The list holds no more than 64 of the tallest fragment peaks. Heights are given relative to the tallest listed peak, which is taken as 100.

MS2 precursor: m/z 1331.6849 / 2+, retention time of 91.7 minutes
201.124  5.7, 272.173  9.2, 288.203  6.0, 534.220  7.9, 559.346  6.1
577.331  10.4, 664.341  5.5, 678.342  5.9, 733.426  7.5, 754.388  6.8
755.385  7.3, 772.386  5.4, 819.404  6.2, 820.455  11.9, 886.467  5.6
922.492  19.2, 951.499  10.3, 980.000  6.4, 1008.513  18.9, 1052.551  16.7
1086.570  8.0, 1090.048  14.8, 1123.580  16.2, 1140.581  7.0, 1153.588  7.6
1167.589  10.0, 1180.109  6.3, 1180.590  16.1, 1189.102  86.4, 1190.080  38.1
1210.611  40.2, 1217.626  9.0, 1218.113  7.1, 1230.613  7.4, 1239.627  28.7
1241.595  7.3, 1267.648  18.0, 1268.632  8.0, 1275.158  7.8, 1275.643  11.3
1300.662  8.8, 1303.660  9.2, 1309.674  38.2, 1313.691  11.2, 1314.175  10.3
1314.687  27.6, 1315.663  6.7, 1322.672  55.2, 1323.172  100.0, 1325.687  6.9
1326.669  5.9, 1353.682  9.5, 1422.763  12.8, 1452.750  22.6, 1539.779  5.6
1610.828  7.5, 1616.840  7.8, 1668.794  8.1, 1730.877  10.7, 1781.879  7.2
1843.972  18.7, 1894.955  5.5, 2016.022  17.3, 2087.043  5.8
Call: LATPTYGDLNH(+57.02)LVSATMSGVTTSLR [high]
Modified residues: carbamidomethylation on H11 | Theoretical neutral mass: 2661.3432 Da | Explained intensity: 70% | Backbone bonds with an ion: 20 of 24 | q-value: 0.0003 | Protein: Tubulin beta-3 chain (TUBB3, Q13509) | Position in protein: 217-241 | Protein's organism: Homo sapiens | Neutral mass: 2661.355 Da
Labelled peaks:
201.124  5.7 <int. VT>, 272.173  9.2 <?>, 288.203  6.0 <y2>, 534.220  7.9 <int. PTYGD>, 559.346  6.1 <?>
577.331  10.4 <y5>, 664.341  5.5 <?>, 678.342  5.9 <?>, 733.426  7.5 <y7>, 754.388  6.8 <?>
755.385  7.3 <?>, 772.386  5.4 <?>, 819.404  6.2 <b8>, 820.455  11.9 <y8>, 886.467  5.6 <?>
922.492  19.2 <y17^2>, 951.499  10.3 <y9>, 980.000  6.4 <y18^2>, 1008.513  18.9 <y19^2>, 1052.551  16.7 <y10>
1086.570  8.0 <?>, 1090.048  14.8 <y20^2>, 1123.580  16.2 <y11>, 1140.581  7.0 <y21^2>, 1153.588  7.6 <?>
1167.589  10.0 <?>, 1180.109  6.3 <y22-18^2>, 1180.590  16.1 <y22-17^2>, 1189.102  86.4 <y22^2>, 1190.080  38.1 <?>
1210.611  40.2 <y12>, 1217.626  9.0 <?>, 1218.113  7.1 <?>, 1230.613  7.4 <y23-18^2>, 1239.627  28.7 <y23^2>
1241.595  7.3 <?>, 1267.648  18.0 <?>, 1268.632  8.0 <?>, 1275.158  7.8 <y24^2>, 1275.643  11.3 <?>
1300.662  8.8 <?>, 1303.660  9.2 <?>, 1309.674  38.2 <y13>, 1313.691  11.2 <?>, 1314.175  10.3 <?>
1314.687  27.6 <?>, 1315.663  6.7 <?>, 1322.672  55.2 <precursor-18^2>, 1323.172  100.0 <precursor-17^2>, 1325.687  6.9 <a12>
1326.669  5.9 <?>, 1353.682  9.5 <b12>, 1422.763  12.8 <y14>, 1452.750  22.6 <b13>, 1539.779  5.6 <b14>
1610.828  7.5 <b15>, 1616.840  7.8 <y15>, 1668.794  8.1 <?>, 1730.877  10.7 <y16>, 1781.879  7.2 <?>
1843.972  18.7 <y17>, 1894.955  5.5 <?>, 2016.022  17.3 <y19>, 2087.043  5.8 <?>

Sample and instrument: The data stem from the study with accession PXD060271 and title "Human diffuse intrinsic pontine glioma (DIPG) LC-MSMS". The specimen is from Homo sapiens. Enzymatic digestion was performed using trypsin. Setup: Q Exactive HF, HCD.